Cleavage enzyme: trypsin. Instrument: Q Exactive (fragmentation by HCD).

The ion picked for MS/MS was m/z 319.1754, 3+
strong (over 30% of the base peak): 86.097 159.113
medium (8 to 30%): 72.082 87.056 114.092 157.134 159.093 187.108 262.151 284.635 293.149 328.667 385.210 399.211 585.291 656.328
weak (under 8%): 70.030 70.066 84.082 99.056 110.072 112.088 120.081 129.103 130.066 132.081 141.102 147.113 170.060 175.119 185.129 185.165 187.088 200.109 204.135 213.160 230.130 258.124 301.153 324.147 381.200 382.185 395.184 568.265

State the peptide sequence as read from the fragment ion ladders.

Given a precursor m/z of 319.1754 and a charge of 3+, the neutral mass equals 954.504 Da.

Start at 19.018 (water plus a proton) and follow the y series from the C-terminus:
y1 175.119: +156.101 = R
y2 262.151: +87.032 = S
y3 399.211: +137.060 = H
y4 585.291: +186.080 = W
y5 656.328: +71.037 = A
The last y ion falls 299.18 short of MH+, which corresponds to unidentified residues

Sequence with mass gaps: {299.18}AWHSR.

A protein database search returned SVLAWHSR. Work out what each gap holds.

SVL accounts for the 299.18 gap (calc. 299.185).
Whole peptide: calculated 954.504 Da, measured 954.504.

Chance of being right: 0.99
Assignments:
m/z 175.119: y1+
m/z 262.151: y2+
m/z 399.211: y3+
m/z 200.109: y3++
m/z 585.291: y4+
m/z 293.149: y4++
m/z 656.328: y5+
m/z 328.667: y5++
m/z 385.210: y6++
m/z 187.108: b2+
m/z 381.200: y3-H2O+
m/z 382.185: y3-NH3+
m/z 568.265: y4-NH3+
m/z 284.635: y4-NH3++
m/z 159.113: a2+
m/z 157.134: LA-CO internal
m/z 185.129: LA internal
m/z 185.165: VL-CO internal
m/z 213.160: VL internal
m/z 230.130: AW-CO internal
m/z 258.124: AW internal
m/z 324.147: WH internal
m/z 395.184: AWH internal
m/z 72.082: imm V
m/z 86.097: imm L/I
m/z 110.072: imm H
m/z 112.088: imm R-NH3
m/z 159.093: imm W